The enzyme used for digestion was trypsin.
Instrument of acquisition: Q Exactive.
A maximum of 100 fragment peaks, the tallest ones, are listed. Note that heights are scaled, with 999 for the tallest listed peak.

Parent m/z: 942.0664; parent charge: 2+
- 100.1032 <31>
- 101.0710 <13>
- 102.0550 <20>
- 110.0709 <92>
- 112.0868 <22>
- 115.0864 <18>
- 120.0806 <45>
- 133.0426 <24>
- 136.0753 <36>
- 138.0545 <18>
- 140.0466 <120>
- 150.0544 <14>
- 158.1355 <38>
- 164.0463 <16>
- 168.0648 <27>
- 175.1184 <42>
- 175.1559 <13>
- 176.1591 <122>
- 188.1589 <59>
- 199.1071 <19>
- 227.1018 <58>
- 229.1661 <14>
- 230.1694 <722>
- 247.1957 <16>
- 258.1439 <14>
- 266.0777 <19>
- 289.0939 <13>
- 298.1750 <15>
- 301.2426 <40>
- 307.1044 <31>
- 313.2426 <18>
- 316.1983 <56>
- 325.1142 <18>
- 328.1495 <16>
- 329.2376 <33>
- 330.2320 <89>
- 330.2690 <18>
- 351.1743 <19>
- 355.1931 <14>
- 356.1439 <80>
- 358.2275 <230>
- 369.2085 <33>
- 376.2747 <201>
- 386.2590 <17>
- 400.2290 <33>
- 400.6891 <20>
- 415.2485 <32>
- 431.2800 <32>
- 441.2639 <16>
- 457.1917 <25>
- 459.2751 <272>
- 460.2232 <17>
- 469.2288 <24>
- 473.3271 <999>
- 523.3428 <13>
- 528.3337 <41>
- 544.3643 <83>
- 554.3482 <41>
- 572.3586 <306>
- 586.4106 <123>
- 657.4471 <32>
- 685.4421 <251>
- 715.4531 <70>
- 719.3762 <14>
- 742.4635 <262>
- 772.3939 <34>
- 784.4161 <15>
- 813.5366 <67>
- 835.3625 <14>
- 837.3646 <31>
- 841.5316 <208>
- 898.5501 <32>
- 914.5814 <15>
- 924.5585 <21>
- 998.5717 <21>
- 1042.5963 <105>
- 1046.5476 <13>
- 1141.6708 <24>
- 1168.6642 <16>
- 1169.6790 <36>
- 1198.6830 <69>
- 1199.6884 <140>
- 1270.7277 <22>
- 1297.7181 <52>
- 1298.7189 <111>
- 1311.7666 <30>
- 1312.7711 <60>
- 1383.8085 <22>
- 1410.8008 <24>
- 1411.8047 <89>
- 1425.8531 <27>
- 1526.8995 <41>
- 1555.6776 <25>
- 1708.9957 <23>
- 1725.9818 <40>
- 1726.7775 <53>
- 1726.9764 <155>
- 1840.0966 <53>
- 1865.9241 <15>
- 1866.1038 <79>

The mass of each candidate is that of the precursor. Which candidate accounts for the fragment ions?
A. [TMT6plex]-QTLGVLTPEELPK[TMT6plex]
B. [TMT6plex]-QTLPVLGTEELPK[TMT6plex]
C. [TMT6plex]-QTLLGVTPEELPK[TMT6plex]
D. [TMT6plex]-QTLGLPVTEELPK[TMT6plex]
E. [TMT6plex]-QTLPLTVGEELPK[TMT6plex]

Which one? C, [TMT6plex]-QTLLGVTPEELPK[TMT6plex]. Matching b and y ions: 13 for A, 11 for B, 17 for C, 13 for D and 11 for E.

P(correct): 99%
Marked peaks:
ion	m/z
immonium Q	101.07
immonium E	102.06
internal TP	199.11
internal PE	227.10
whole tag	230.17
internal GVT	258.14
internal VTP	298.18
internal TPE	328.15
a1	330.23
internal PEE	356.14
b1	358.23
y1	376.27
a2	431.28
b2-18	441.26
internal TPEE	457.19
b2	459.28
internal PEEL	469.23
y2	473.33
a3	544.36
b3-18	554.35
b3	572.36
y3	586.41
a4	657.45
b4	685.44
y4	715.45
b5	742.46
a6	813.54
b6	841.53
y7	1042.60
y8	1141.67
b9	1168.66
y9	1198.68
b10	1297.72
y10	1311.77
b11	1410.80